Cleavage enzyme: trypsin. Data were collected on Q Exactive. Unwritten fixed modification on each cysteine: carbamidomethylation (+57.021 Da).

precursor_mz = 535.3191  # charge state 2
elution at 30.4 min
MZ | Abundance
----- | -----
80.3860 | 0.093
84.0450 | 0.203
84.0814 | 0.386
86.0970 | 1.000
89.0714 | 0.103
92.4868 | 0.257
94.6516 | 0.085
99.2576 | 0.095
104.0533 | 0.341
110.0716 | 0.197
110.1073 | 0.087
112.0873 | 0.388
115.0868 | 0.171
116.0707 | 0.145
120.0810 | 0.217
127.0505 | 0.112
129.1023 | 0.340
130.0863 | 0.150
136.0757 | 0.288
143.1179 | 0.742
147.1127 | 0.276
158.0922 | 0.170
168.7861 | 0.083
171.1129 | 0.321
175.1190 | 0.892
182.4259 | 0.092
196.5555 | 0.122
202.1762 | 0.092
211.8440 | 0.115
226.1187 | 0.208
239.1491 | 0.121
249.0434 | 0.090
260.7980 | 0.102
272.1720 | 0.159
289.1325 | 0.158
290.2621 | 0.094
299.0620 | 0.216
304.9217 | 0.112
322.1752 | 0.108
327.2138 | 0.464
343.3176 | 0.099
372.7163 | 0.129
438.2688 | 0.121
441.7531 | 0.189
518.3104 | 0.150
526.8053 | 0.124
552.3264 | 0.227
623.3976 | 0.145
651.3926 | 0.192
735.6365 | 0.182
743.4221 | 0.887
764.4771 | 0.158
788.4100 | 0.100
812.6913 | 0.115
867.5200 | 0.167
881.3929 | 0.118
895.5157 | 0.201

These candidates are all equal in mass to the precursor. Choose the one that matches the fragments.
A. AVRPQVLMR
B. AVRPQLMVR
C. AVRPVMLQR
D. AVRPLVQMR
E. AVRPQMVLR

A - AVRPQVLMR.

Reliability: confident
Explained peaks: 84.0450 is imm Q-NH3; 86.0970 is imm L/I; 104.0533 is imm M; 112.0873 is imm R-NH3; 143.1179 is a2; 158.0922 is y1-NH3; 171.1129 is b2; 175.1190 is y1; 226.1187 is int. PQ; 289.1325 is y2-NH3; 327.2138 is b3; 438.2688 is int. PQVL; 441.7531 is y7-NH3 2+; 518.3104 is y4; 526.8053 is p-NH3 2+; 552.3264 is b5; 623.3976 is a6; 651.3926 is b6; 743.4221 is y6; 764.4771 is b7; 867.5200 is a8; 895.5157 is b8